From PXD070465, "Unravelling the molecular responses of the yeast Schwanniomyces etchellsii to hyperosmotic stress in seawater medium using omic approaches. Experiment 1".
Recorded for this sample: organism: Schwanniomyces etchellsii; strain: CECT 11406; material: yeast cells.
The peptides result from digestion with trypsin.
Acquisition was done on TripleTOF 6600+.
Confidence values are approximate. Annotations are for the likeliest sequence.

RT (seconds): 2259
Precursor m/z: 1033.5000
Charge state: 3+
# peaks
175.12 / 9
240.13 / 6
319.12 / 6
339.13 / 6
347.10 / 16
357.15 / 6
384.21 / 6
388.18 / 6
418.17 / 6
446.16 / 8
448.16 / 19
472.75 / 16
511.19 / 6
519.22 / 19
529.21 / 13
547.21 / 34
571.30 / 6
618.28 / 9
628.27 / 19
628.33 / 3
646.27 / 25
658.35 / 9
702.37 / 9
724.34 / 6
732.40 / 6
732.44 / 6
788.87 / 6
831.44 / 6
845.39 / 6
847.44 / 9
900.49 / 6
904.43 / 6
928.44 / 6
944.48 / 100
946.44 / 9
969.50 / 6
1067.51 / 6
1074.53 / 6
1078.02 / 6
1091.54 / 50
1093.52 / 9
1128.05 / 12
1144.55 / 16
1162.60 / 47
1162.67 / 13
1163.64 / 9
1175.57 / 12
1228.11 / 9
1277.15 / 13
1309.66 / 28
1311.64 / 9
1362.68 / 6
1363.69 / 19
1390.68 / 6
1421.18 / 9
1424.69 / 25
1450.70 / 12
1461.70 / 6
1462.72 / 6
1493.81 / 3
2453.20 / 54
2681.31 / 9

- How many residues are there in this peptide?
  Residues: 27.

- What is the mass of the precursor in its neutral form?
  3097.478 Da, the result of (m/z minus 1.00728) times 3.

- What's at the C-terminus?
  Arginine, R.

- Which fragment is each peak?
  175.12 -> y1+, 732.40 -> y6+, 847.44 -> y7+, 944.48 -> y8+, 472.75 -> y8++, 1091.54 -> y9+, 1162.60 -> y10+, 1309.66 -> y11+, 1424.69 -> y12+, 1128.05 -> y19++, 2453.20 -> y21+, 2681.31 -> y23+, 1421.18 -> y24++, 418.17 -> b4+, 547.21 -> b5+, 1078.02 -> b19++, 1074.53 -> y9-NH3+, 240.13 -> b3-H2O+, 529.21 -> b5-H2O+, 628.27 -> b6-H2O+, 347.10 -> internal-GC[Carbamidomethyl]E, 658.35 -> internal-PTPYAK

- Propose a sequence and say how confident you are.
  VTGC[Carbamidomethyl]EVPTPYAKELEDFAFPDVEVVMR 0.99

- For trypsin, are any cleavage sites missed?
  1, on the C-terminal side of K12.